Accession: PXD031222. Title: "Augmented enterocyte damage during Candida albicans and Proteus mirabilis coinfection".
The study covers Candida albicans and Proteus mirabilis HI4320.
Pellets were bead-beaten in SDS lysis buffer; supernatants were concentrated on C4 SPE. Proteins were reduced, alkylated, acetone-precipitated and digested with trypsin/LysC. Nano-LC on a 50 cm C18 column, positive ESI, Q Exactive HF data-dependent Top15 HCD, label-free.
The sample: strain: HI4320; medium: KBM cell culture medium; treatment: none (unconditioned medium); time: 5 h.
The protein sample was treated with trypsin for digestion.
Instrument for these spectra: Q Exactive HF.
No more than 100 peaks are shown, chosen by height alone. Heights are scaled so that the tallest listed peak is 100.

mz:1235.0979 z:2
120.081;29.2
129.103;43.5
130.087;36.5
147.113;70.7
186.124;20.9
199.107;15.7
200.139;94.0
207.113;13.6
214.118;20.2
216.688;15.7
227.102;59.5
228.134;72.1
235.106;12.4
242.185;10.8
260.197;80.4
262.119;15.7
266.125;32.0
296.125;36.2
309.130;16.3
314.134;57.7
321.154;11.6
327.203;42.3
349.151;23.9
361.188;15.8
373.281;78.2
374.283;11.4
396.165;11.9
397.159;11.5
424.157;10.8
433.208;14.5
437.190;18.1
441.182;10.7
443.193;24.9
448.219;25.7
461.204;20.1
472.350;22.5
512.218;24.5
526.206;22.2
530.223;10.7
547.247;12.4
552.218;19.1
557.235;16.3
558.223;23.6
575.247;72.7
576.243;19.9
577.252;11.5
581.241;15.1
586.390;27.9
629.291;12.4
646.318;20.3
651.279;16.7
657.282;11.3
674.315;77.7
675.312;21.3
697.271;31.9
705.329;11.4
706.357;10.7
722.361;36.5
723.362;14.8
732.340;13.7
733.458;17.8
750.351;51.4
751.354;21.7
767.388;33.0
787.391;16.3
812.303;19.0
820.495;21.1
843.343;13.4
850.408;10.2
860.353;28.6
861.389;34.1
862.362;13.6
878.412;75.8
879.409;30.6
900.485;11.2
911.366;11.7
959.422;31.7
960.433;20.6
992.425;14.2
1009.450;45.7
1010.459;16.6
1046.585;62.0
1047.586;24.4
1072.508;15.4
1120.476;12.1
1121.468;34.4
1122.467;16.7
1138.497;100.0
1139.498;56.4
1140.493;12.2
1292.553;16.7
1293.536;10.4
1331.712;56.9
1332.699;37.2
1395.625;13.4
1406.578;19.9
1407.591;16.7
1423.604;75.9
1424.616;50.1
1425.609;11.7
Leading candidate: NIVDGNHQMEPGMPESFNVLLK - 0.99
Mods: none
Formula: C107H169N29O34S2
Monoisotopic mass: 2468.1828 Da
Error: -0.6 ppm
Backbone bonds with an ion: 15 of 21
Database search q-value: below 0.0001
Taxon: Proteus mirabilis
Measured neutral mass: 2468.181 Da
Order taken from the database: N1-I2, D4-H7, P11-G12, P14-E15
Ions assigned: {"147.113": "y1", "260.197": "y2", "373.281": "y3", "472.350": "y4", "586.390": "y5", "733.458": "y6", "820.495": "y7", "1046.585": "y9", "1331.712": "y12", "228.134": "b2", "327.203": "b3", "750.351": "b7", "878.412": "b8", "1009.450": "b9", "1138.497": "b10", "1292.553": "b12", "1423.604": "b13", "129.103": "y1-H2O", "130.087": "y1-NH3", "242.185": "y2-H2O", "722.361": "y13-NH3++", "787.391": "y14-H2O++", "732.340": "b7-H2O", "861.389": "b8-NH3", "992.425": "b9-NH3", "1120.476": "b10-H2O", "1121.468": "b10-NH3", "1406.578": "b13-NH3", "860.353": "b16-NH3++", "200.139": "a2", "186.124": "int NV-CO", "199.107": "int EP-CO", "207.113": "int SF-CO", "214.118": "int NV", "227.102": "int EP", "235.106": "int SF", "262.119": "int FN", "266.125": "int HQ", "296.125": "int PES-H2O", "309.130": "int GNH", "314.134": "int PES", "349.151": "int SFN", "361.188": "int FNV", "424.157": "int DGNH", "437.190": "int GNHQ", "448.219": "int SFNV", "461.204": "int PESF", "512.218": "int PGMPE", "526.206": "int HQME", "575.247": "int PESFN", "674.315": "int PESFNV", "120.081": "imm F", "374.283": "y3 M+1", "751.354": "b7 M+1", "879.409": "b8 M+1", "1010.459": "b9 M+1", "1047.586": "y9 M+1", "1122.467": "b10-NH3 M+1", "1139.498": "b10 M+1", "1140.493": "b10 M+2", "1407.591": "b13-NH3 M+1", "1424.616": "b13 M+1", "1425.609": "b13 M+2"}